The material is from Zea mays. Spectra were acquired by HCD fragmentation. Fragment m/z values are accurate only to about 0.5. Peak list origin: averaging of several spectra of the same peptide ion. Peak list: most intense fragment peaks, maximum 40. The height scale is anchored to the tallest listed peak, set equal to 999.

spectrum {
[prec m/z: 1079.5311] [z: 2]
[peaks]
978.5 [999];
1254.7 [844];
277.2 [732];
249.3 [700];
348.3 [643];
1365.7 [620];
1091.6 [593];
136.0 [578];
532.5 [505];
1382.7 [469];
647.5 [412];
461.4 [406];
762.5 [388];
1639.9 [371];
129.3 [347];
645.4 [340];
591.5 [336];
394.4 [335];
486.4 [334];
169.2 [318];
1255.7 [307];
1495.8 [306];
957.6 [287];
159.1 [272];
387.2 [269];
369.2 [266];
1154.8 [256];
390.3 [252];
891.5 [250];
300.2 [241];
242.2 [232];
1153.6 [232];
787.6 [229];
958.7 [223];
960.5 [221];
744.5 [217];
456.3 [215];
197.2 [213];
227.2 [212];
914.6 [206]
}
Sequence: YLLEGSIQYLSEDDALGGSK
Confidence: near certain, 99%
Runners-up: n/a
Mods: none; Molecular formula: C95H148N22O35; Explained intensity: 63%; Bond coverage: 14 of 19; Residues the ladder does not order: Y1-L2, G5-S6, G17-K20
Peak identities: 249.3 -> a2 | 277.2 -> b2 | 348.3 -> y4 | 390.3 -> b3 | 461.4 -> y5 | 532.5 -> y6 | 645.4 -> b6-H2O | 647.5 -> y7 | 744.5 -> y8-H2O | 762.5 -> y8 | 891.5 -> y9 | 960.5 -> y10-H2O | 978.5 -> y10 | 1091.6 -> y11 | 1254.7 -> y12 | 1255.7 -> y12 isotope | 1365.7 -> y13-NH3 | 1382.7 -> y13 | 1495.8 -> y14 | 1639.9 -> y16